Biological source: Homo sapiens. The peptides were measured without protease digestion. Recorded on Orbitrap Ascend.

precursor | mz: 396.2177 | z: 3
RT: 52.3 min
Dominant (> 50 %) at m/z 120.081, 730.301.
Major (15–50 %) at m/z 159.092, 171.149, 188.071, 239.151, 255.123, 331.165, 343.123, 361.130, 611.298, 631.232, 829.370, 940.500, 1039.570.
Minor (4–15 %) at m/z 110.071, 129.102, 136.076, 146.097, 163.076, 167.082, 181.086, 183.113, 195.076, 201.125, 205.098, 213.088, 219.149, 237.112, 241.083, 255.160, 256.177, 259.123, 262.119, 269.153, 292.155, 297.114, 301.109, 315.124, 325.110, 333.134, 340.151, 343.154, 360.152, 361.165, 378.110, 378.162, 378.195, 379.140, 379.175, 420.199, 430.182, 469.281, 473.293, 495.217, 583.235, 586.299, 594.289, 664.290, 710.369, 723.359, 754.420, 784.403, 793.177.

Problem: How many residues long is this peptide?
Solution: Its length is 10 residues.

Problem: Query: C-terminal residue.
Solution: W, tryptophan.

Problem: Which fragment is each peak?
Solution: 205.098 [y1] | 262.119 [y2] | 784.403 [y7] | 940.500 [y8] | 1039.570 [y9] | 219.149 [a2] | 120.081 [F immonium] | 159.092 [W immonium]

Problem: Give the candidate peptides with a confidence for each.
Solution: {"FVRPPAKEGW": "confident, 98%"}

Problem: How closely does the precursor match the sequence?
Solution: Theoretical m/z 396.2171; mass error +1.5 ppm.

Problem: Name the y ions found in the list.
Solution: y1, y2, y7, y8 and y9.

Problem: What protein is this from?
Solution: Protein mono-ADP-ribosyltransferase PARP12 (PARP12, Q9H0J9), residues 634 to 643.